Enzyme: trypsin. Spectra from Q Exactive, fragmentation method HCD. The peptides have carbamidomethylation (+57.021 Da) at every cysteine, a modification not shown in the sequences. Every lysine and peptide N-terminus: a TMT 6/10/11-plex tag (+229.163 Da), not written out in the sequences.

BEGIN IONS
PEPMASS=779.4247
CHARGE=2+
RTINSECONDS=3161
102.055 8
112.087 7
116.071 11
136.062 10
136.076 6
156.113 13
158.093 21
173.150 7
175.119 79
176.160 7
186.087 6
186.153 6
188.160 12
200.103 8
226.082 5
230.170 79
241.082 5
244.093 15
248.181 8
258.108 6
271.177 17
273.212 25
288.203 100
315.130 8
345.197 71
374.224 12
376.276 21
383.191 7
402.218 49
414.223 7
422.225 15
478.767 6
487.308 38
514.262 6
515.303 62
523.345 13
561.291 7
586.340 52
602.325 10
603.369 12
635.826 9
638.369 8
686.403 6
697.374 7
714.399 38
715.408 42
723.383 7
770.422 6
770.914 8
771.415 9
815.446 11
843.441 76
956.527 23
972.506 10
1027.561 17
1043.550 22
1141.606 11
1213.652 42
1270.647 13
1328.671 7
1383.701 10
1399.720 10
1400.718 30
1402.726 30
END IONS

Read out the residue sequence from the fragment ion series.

Given a precursor m/z of 779.4247 and a charge of 2+, the neutral mass equals 1556.835 Da.

From the C-terminus, the y series, with water plus one proton (19.018) as its origin:
y1 175.119: +156.101 = R
y2 288.203: +113.084 = L/I
y? 602.325: +314.122 = maybe Q + W; order not shown
y? 715.408: +113.083 = L/I
y? 972.506: +257.098 = maybe A + W, or C(+57.02) + P, or E + Q; order not shown
y? 1043.550: +71.044 = A
y? 1213.652: +170.102 = maybe A + V, or G + L/I; order not shown
Step from the last y ion to MH+: 344.19 = D with the terminal +229.16

The b-ion series, read from the N-terminus, with a start of 1.007 (one proton):
b1 345.197: +344.190 = D with the terminal +229.16
b2 402.218: +57.021 = G
b3 515.303: +113.085 = L/I
b4 586.340: +71.037 = A
b5 714.399: +128.059 = Q
b6 843.441: +129.042 = E
b7 956.527: +113.086 = L/I
b8 1027.561: +71.034 = A
b9 1141.606: +114.045 = N
b10 1270.647: +129.041 = E
The gap from the last b ion to the whole peptide (MH+, less water) is 269.18, which corresponds to maybe L/I + R; order not shown

The peptide assignment is DGLAQELANEIR, for which the calculated mass is 1556.836 Da. The mass differences alone cannot distinguish L from I.

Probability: 99%
Fragment annotation: Imm-E at 102.055; Imm-R-NH3 at 112.087; y1-NH3 at 158.093; y1 at 175.119; internal AN at 186.087; internal AQ at 200.103; internal NE-H2O at 226.082; whole tag at 230.170; internal NE at 244.093; internal QE at 258.108; y2-NH3 at 271.177; y2 at 288.203; internal ANE at 315.130; b1 at 345.197; a2 at 374.224; b2 at 402.218; a3 at 487.308; y4-NH3 at 514.262; b3 at 515.303; b4 at 586.340; y5 at 602.325; a5 at 686.403; b5-NH3 at 697.374; b5 at 714.399; y6 at 715.408; precursor-H2O^2 at 770.422; precursor-NH3^2 at 770.914; precursor-NH3^2+i at 771.415; a6 at 815.446; b6 at 843.441; b7 at 956.527; y8 at 972.506; b8 at 1027.561; y9 at 1043.550; b9 at 1141.606; y11 at 1213.652; b10 at 1270.647